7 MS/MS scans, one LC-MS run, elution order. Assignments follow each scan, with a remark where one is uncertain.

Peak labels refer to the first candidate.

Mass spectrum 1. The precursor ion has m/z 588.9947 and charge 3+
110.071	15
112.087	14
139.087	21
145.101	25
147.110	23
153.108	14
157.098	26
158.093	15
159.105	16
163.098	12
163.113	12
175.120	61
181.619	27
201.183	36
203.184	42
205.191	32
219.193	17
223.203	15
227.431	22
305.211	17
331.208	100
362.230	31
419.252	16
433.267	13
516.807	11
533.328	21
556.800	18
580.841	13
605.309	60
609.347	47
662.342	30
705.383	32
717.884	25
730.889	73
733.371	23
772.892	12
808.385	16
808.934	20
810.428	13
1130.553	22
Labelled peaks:
y(3)	331.208
y(1)	175.120
b(3)	605.309
a(5)	705.383
b(1)	362.230
b(4)	662.342
b(9)²⁺	717.884
b(5)	733.371
tag ion	305.211
y(1)-NH3	158.093
Imm-R-NH3	112.087
b(2)	433.267
y(9)²⁺	580.841
y(7)²⁺	516.807
Best match: [iTRAQ8plex]-GAD[Carbamidomethyl]GAPGK[iTRAQ8plex]DGVR
Estimated confidence: 75%
Could also be: something else (prob. 25%)
Measured neutral mass: 1763.962 Da

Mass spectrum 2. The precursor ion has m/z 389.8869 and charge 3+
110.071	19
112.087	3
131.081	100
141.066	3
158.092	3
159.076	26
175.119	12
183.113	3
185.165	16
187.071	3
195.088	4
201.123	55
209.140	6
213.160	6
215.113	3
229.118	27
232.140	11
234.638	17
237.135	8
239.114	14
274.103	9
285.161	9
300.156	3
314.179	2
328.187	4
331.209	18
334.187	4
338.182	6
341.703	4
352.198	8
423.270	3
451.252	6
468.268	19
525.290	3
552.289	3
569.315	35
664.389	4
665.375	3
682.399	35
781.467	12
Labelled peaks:
a(2)	131.081
internal DL-CO	201.123
y(6)	682.399
y(5)	569.315
internal DL	229.118
b(2)	159.076
y(4)	468.268
Imm-H	110.071
y(3)	331.209
y(4)²⁺	234.638
internal LV-CO	185.165
internal TH	239.114
y(1)	175.119
y(7)	781.467
y(2)	232.140
y(5)²⁺	285.161
b(3)	274.103
internal LTH	352.198
internal HV	237.135
internal HV-CO	209.140
internal THV	338.182
internal LV	213.160
y(6)-H2O	664.389
y(6)²⁺	341.703
internal LTH-H2O	334.187
internal DLV	328.187
b(2)-H2O	141.066
internal ADL	300.156
y(1)-NH3	158.092
y(5)-NH3	552.289
internal AD	187.071
Imm-R-NH3	112.087
y(6)-NH3	665.375
y(2)-NH3	215.113
y(3)-NH3	314.179
Best match: SADLVLTHVGR
Estimated confidence: 99%
Monoisotopic mass: 1166.6408 Da
Explained intensity: 96%
Cleavages seen: 9 of 10
Measured neutral mass: 1166.639 Da

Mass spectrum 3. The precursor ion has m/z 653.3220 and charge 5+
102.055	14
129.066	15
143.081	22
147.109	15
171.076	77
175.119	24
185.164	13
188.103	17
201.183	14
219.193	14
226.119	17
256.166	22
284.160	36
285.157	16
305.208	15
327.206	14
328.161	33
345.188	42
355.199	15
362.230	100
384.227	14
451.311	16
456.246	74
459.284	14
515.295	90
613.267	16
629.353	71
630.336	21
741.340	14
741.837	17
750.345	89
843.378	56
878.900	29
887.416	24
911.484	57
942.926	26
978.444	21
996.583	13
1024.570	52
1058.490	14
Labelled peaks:
b(1)	362.230
y(5)	515.295
y(15)²⁺	750.345
internal P[Oxidation]G	171.076
b(4)	629.353
b(7)	911.484
y(17)²⁺	843.378
b(8)	1024.570
y(3)	345.188
internal GLP[Oxidation]	284.160
y(3)-NH3	328.161
y(18)²⁺	878.900
y(20)²⁺	942.926
y(9)	887.416
y(1)	175.119
internal AA	143.081
y(21)²⁺	978.444
y(15)-NH3²⁺	741.837
internal PQ	226.119
internal P[Oxidation]GRDGN	613.267
internal AG	129.066
internal P[Oxidation]GLA	355.199
y(15)-H2O²⁺	741.340
Imm-E	102.055
y(11)	1058.490
b(2)	459.284
a(8)	996.583
Best match: [iTRAQ8plex]-GPP[Oxidation]GPQGLP[Oxidation]GLAGAAGEP[Oxidation]GRDGNP[Oxidation]GSDGLP[Oxidation]GR
Estimated confidence: 40%
Could also be: something else (prob. 60%)
Measured neutral mass: 3261.574 Da

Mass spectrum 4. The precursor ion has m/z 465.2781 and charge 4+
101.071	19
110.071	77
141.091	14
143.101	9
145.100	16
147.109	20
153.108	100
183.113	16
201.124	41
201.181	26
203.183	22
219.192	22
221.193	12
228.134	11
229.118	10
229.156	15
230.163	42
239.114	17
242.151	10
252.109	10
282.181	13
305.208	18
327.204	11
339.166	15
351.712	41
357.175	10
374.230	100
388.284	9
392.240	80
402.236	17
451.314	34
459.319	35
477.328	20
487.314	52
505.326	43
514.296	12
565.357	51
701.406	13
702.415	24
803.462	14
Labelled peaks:
b(1)	392.240
Imm-H	110.071
b(2)-H2O	487.314
y(2)	565.357
b(2)	505.326
y(3)²⁺	351.712
y(1)	451.314
y(3)	702.415
a(2)	477.328
Imm-Q	101.071
tag ion	305.208
y(4)²⁺	402.236
internal TH	239.114
internal D[Dehydrated]LQ	339.166
y(4)	803.462
b(4)	701.406
y(6)-NH3²⁺	514.296
internal HN	252.109
Best match: [iTRAQ8plex]-SLVD[Dehydrated]LQLTHNK[iTRAQ8plex]
Estimated confidence: 80%
Could also be: [iTRAQ8plex]-S[Dehydrated]LVDLQLTHNK[iTRAQ8plex] (prob. 5%); something else (prob. 15%)
The site of the modification is ambiguous.
Measured neutral mass: 1857.083 Da

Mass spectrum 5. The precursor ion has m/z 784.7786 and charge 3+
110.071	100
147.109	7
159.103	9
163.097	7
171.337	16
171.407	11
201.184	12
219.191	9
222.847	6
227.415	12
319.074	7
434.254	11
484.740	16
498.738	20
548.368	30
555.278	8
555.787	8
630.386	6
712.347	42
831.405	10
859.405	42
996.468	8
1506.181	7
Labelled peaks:
Imm-H	110.071
b(4)	859.405
b(3)	712.347
y(2)	548.368
b(5)²⁺	498.738
b(1)	434.254
b(6)²⁺	555.278
b(5)	996.468
Best match: [iTRAQ8plex]-EYDFHLLPSGIINPK[iTRAQ8plex] selected as M+1
Estimated confidence: 90%
Monoisotopic mass: 2350.3146 Da
Explained intensity: 65%
Cleavages seen: 6 of 14
Measured neutral mass: 2351.314 Da (M+1 peak)

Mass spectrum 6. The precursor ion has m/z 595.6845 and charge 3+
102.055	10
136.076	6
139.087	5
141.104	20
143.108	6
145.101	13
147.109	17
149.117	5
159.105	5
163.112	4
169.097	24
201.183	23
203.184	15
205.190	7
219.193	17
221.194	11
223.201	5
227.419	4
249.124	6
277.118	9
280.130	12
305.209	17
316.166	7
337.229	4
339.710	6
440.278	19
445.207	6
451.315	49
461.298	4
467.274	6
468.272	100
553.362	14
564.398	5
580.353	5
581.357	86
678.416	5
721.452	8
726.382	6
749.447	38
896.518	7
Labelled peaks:
b(1)	468.272
b(2)	581.357
y(1)	451.315
b(4)	749.447
internal PA	169.097
a(1)	440.278
tag ion	305.209
a(2)	553.362
Imm-E	102.055
internal FE	277.118
a(4)	721.452
b(5)	896.518
internal PAF	316.166
internal FE-CO	249.124
internal PAFE	445.207
Imm-Y	136.076
y(2)	564.398
b(3)	678.416
Best match: [iTRAQ8plex]-YLPAFEN[Ammonia-loss]VLK[iTRAQ8plex]
Estimated confidence: 70%
Could also be: something else (prob. 30%)
Measured neutral mass: 1784.032 Da

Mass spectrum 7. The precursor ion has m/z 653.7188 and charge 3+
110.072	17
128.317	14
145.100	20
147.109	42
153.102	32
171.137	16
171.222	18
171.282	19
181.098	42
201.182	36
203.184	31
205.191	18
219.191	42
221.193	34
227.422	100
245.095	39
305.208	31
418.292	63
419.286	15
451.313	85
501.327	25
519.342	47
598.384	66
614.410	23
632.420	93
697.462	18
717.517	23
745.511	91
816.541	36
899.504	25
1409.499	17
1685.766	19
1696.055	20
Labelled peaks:
b(3)	632.420
b(4)	745.511
y(1)	451.313
y(2)	598.384
b(1)	418.292
b(2)	519.342
internal PM[Oxidation]	245.095
b(5)	816.541
tag ion	305.208
b(2)-H2O	501.327
y(5)	899.504
b(3)-H2O	614.410
Best match: [iTRAQ8plex]-LTLLAPM[Oxidation]N[Deamidated]SVFK[iTRAQ8plex]
Estimated confidence: 90%
Monoisotopic mass: 1958.1372 Da
Explained intensity: 51%
Cleavages seen: 8 of 11
Measured neutral mass: 1958.135 Da

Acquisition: The material is from Capra hircus. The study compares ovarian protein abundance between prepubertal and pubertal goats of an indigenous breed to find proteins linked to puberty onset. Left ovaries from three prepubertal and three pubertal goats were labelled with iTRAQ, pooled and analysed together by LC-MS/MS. Conditions of this sample: strain: Anhui white goat; material: ovary; itraq mix: prepubertal and pubertal ovaries. Protein digestion was performed with trypsin. MS/MS acquired on Q Exactive HF.